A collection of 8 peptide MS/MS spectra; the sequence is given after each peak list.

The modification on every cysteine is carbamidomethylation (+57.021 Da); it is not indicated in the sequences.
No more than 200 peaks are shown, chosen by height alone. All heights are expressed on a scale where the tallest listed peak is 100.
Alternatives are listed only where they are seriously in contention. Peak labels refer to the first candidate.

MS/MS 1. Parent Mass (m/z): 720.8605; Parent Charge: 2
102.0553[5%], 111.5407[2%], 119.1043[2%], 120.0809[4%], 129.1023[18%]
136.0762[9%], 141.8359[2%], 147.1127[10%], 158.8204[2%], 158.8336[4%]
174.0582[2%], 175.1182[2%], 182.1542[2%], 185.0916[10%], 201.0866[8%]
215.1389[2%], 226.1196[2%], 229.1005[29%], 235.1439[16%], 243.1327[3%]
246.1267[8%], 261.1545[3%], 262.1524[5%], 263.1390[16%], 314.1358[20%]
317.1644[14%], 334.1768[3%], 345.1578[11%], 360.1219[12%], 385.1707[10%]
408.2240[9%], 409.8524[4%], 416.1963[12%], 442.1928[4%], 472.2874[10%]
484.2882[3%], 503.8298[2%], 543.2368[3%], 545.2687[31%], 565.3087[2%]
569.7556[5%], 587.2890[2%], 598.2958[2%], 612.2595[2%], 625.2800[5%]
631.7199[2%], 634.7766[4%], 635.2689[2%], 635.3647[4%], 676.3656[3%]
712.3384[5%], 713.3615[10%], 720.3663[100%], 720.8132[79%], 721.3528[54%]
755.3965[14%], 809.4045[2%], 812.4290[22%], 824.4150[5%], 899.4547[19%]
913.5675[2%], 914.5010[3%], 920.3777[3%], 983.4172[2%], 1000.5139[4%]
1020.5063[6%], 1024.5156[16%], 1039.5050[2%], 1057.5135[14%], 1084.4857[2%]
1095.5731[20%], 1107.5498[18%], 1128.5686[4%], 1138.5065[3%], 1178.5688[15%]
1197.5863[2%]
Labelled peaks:
y1 175.1182
y2 262.1524
y4 472.2874
y6 676.3656
y10 1020.5063
y11 1107.5498
y12 1178.5688
b2 263.1390
b3 334.1768
y11-H2O 2+ 545.2687
a2 235.1439
precursor-NH3 2+ 712.3384
imm E 102.0553
imm F 120.0809
imm Y 136.0762
Best hit: VYASGGTEGFPLSR, very high, 99%
Calculated mass: 1439.7045 Da
Bond coverage: 7 of 13
Protein's organism: Homo sapiens
Neutral mass: 1439.706 Da

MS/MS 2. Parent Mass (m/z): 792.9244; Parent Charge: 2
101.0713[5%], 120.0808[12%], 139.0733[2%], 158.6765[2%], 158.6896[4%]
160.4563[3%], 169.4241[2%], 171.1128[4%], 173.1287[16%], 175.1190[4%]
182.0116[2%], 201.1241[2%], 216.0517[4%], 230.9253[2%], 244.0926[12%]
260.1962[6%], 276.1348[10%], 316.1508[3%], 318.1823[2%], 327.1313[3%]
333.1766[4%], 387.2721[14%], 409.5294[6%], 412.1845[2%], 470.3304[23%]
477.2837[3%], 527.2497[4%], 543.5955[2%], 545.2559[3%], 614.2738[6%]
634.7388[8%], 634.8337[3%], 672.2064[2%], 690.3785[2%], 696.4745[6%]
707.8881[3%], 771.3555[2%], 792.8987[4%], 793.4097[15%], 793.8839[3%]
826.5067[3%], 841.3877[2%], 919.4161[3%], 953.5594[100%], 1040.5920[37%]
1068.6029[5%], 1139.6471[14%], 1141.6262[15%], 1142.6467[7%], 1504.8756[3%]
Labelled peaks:
y1 175.1190
y3 387.2721
y6 696.4745
y8 953.5594
y8 2+ 477.2837
y9 1040.5920
b2 201.1241
b3 316.1508
b5 545.2559
b5-H2O 527.2497
b6-H2O 614.2738
a2 173.1287
int. DQ 244.0926
imm Q 101.0713
Best hit: SLDQTSPCPLVLVR, very high, 99%
Calculated mass: 1583.8341 Da
Bond coverage: 7 of 13
Protein's organism: Homo sapiens
Neutral mass: 1583.834 Da

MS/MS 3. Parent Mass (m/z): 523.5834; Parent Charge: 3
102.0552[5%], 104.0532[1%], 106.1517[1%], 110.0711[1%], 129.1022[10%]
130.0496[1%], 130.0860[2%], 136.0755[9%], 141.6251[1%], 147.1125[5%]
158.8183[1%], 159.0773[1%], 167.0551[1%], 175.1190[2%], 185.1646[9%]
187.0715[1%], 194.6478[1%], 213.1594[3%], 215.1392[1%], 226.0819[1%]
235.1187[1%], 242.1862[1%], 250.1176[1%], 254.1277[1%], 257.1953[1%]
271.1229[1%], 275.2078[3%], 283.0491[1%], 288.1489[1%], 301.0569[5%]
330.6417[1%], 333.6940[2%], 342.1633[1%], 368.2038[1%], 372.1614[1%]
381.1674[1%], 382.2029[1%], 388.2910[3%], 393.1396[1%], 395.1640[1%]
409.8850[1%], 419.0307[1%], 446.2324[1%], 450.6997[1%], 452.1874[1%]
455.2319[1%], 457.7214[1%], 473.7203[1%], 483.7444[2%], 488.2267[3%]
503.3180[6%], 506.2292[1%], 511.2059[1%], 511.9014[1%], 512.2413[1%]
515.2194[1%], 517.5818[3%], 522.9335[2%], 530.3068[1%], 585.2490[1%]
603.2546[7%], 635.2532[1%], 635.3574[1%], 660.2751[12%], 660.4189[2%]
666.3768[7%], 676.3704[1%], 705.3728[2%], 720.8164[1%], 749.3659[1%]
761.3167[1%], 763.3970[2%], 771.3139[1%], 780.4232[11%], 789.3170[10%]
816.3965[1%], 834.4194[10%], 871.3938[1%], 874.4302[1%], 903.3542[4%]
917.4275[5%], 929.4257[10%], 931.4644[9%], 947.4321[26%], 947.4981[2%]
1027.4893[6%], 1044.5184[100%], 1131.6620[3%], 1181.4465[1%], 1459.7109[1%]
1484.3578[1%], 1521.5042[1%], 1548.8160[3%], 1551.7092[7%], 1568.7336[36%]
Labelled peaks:
y1 147.1125
y2 275.2078
y3 388.2910
y3 2+ 194.6478
y4 503.3180
y5 666.3768
y5 2+ 333.6940
y6 780.4232
y7 2+ 455.2319
y8 2+ 483.7444
b2 288.1489
b4 488.2267
b5 603.2546
b6 660.2751
b6 2+ 330.6417
b7 789.3170
b7 2+ 395.1640
b8 903.3542
b8 2+ 452.1874
b10 1181.4465
y1-H2O 129.1022
y1-NH3 130.0860
y2-H2O 257.1953
y6-NH3 763.3970
y6-NH3 2+ 382.2029
y7-H2O 2+ 446.2324
b2-NH3 271.1229
b5-H2O 585.2490
b7-H2O 771.3139
precursor-H2O 3+ 517.5818
precursor 1568.7336
int. NYD 393.1396
imm E 102.0552
imm M 104.0532
imm Y 136.0755
Best hit: MRAEDGENYDIKK, very high, 99%
Calculated mass: 1567.7301 Da
Bond coverage: 10 of 12
Protein's organism: Homo sapiens
Neutral mass: 1567.728 Da

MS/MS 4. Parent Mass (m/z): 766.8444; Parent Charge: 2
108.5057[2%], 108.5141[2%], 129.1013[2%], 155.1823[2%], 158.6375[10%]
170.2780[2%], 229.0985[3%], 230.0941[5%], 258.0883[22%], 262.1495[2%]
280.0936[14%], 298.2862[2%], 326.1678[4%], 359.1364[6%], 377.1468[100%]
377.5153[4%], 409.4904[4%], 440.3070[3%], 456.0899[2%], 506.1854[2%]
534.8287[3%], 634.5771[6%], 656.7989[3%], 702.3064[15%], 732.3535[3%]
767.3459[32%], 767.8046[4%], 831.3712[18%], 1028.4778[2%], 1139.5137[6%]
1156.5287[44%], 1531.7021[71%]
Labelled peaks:
y2 280.0936
y3 377.1468
y4 506.1854
y6 702.3064
b8 831.3712
b11 1156.5287
y3-H2O 359.1364
b11-NH3 1139.5137
int. PC-CO 230.0941
int. PC 258.0883
int. PVE 326.1678
Best hit: NKNTMNGAPVEPCT, high, 90%
Calculated mass: 1531.6759 Da
Bond coverage: 4 of 13
Protein's organism: Homo sapiens
Neutral mass: 1531.674 Da

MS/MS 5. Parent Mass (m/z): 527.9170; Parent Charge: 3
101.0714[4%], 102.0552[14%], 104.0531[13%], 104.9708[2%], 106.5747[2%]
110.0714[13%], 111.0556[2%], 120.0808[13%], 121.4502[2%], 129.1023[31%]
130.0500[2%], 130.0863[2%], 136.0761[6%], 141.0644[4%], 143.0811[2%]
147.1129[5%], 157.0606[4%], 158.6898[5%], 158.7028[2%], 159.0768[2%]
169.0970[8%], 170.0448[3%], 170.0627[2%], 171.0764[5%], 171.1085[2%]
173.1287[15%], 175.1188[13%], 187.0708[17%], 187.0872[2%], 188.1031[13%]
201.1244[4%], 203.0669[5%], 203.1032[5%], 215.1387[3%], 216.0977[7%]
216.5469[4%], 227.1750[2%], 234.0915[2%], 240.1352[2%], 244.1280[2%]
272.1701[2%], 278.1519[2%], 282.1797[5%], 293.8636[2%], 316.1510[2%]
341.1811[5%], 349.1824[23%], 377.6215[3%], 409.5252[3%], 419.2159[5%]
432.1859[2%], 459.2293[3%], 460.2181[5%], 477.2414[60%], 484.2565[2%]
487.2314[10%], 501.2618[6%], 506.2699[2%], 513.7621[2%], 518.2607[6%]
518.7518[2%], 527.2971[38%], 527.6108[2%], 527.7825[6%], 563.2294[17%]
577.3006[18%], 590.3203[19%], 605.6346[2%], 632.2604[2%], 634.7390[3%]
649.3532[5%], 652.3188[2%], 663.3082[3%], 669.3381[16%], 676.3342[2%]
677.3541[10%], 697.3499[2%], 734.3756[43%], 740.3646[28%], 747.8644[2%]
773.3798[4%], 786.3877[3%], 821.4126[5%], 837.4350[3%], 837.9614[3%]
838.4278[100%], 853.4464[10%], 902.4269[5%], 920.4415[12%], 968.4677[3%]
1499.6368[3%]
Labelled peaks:
y1 175.1188
y3 349.1824
y4 477.2414
y5 590.3203
y6 677.3541
y7 734.3756
y9 920.4415
b4 432.1859
b5 563.2294
y4-H2O 459.2293
y4-NH3 460.2181
y9-H2O 902.4269
y13-NH3 2+ 652.3188
a2 234.0915
imm Q 101.0714
imm E 102.0552
imm M 104.0531
Best hit: CTIGMVGEGSIQSSR, very high, 99%
Calculated mass: 1580.7287 Da
Bond coverage: 9 of 14
Protein's organism: Homo sapiens
Neutral mass: 1580.729 Da

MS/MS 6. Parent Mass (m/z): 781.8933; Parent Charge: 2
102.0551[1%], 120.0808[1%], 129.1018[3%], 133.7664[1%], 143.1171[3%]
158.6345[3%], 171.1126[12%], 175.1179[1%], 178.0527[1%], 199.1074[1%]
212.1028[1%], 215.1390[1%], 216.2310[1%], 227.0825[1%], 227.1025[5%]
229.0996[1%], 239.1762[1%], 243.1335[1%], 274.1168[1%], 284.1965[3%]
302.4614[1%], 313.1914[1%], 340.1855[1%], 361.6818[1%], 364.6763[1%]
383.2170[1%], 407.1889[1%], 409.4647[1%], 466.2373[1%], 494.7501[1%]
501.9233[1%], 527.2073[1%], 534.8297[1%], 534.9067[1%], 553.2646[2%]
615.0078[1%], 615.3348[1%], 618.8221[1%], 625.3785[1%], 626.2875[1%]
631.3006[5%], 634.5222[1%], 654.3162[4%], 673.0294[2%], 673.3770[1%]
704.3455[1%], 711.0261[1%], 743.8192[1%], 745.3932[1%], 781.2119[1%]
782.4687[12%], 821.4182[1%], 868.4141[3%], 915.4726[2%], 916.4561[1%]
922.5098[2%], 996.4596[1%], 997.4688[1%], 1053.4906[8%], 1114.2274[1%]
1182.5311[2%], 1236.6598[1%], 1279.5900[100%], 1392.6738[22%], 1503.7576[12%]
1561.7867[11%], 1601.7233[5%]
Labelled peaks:
y1 175.1179
y4 466.2373
y6 654.3162
y8 868.4141
y10 1053.4906
y11 1182.5311
y12 1279.5900
y13 1392.6738
b2 171.1126
b3 284.1965
a2 143.1171
int. PE-CO 199.1074
int. PE 227.1025
int. LPE 340.1855
int. PEGQD 527.2073
imm E 102.0551
imm F 120.0808
Best hit: AVLPEGQDVTSGFSR, very high, 99%
Calculated mass: 1561.7736 Da
Bond coverage: 8 of 14
Protein's organism: Homo sapiens
Neutral mass: 1561.772 Da

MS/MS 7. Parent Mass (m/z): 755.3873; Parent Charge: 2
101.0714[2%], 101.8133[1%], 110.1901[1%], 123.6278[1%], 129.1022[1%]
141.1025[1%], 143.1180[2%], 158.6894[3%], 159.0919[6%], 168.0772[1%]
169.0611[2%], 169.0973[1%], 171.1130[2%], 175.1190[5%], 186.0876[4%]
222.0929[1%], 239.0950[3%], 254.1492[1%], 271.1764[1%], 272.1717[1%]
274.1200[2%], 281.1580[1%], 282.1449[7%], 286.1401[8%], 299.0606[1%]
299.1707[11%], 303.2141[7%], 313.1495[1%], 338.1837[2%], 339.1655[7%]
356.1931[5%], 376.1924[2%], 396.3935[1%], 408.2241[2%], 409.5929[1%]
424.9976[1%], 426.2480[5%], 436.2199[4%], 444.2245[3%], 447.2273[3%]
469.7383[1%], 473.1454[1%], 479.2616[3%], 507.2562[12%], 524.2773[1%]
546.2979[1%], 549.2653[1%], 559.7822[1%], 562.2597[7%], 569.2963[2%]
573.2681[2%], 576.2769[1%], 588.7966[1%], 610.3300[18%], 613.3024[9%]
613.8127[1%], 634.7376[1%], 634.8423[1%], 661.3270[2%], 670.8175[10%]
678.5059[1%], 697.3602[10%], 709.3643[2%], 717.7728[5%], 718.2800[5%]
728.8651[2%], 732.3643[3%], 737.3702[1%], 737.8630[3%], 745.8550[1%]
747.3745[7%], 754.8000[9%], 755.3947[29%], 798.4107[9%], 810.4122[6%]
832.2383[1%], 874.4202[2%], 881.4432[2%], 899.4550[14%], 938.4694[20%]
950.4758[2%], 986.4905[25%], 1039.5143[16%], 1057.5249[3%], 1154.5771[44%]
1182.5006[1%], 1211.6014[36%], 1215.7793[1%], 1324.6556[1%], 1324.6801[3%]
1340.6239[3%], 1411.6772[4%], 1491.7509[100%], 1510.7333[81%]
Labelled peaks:
y1 175.1190
y2 272.1717
y4 426.2480
y6 610.3300
y7 697.3602
y8 798.4107
y9 899.4550
y10 986.4905
y11 1057.5249
y12 1154.5771
y13 1211.6014
y14 1324.6801
b2 186.0876
b3 299.1707
b4 356.1931
b6 524.2773
y9-H2O 881.4432
y11-H2O 1039.5143
b2-H2O 168.0772
b2-NH3 169.0611
b3-H2O 281.1580
b3-NH3 282.1449
b4-H2O 338.1837
b4-NH3 339.1655
b5-NH3 436.2199
b6-NH3 507.2562
a1 101.0714
a3 271.1764
int. PA-CO 141.1025
int. GL-CO 143.1180
int. PA 169.0973
int. GL 171.1130
int. TSP 286.1401
int. GPAS 313.1495
Best hit: QGLGPASTTSPSPGPR, very high, 99%
Calculated mass: 1508.7583 Da
Bond coverage: 12 of 15
Protein's organism: Homo sapiens
Neutral mass: 1508.760 Da

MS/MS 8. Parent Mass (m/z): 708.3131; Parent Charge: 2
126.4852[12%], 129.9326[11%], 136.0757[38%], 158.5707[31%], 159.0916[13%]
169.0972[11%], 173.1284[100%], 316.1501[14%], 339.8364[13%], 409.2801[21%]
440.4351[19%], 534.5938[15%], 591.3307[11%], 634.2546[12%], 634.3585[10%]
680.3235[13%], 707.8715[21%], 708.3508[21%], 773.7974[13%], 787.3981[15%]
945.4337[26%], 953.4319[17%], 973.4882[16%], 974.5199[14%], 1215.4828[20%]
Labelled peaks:
y6 680.3235
y8 953.4319
y10 1215.4828
b3 316.1501
a2 173.1284
imm W 159.0916
Best hit: SIDM(ox)SWDSVTMK, high, 90%
Calculated mass: 1414.6109 Da
Bond coverage: 4 of 11
Protein's organism: Homo sapiens
Neutral mass: 1414.612 Da

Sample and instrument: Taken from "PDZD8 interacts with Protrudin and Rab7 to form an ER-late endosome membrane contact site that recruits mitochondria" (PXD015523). The sample was taken from Homo sapiens. The peptides come from proteins digested with trypsin. Measurements were performed with Q Exactive Plus as the instrument. The peak lists were processed by MaxQuant, which moves fragments of known charge to their 1+ m/z.